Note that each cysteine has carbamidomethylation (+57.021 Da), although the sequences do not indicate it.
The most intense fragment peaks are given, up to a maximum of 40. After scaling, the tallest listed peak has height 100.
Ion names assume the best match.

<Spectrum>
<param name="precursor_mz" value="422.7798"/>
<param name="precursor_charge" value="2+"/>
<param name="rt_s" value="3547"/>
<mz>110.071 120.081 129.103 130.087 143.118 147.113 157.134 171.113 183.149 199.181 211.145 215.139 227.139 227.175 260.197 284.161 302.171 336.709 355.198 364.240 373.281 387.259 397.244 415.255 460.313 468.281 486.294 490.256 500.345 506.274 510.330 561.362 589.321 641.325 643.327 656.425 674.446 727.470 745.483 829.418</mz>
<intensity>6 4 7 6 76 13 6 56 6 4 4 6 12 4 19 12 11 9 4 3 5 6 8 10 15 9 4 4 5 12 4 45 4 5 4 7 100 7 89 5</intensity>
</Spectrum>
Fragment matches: y1-H2O at 129.103 | y1-NH3 at 130.087 | a2 at 143.118 | y1 at 147.113 | b2 at 171.113 | LL-CO internal at 199.181 | LT internal at 215.139 | LL internal at 227.175 | y2 at 260.197 | LTS-H2O internal at 284.161 | LTS internal at 302.171 | y7-H2O^2 at 364.240 | y3 at 373.281 | LTSL internal at 415.255 | y4 at 460.313 | y5 at 561.362 | y6 at 674.446 | y7-H2O at 727.470 | y7 at 745.483
Candidates: {"VALTSLLK": "99%"}
Mods: none; Error: +2.5 ppm; Bond coverage: 7 of 7; Protein's organism: Mus musculus; Termini: one end was not made by the enzyme

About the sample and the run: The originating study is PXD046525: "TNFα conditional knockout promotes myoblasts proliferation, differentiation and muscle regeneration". Sample organism: Mus musculus. Sample details: material: primary myoblasts; genotype: floxed control (Tnf flox); time: 2 days differentiation; extract: cytoplasmic protein fraction. The proteins had been digested by trypsin. Mass spectrometer Orbitrap Exploris 480, fragmentation HCD.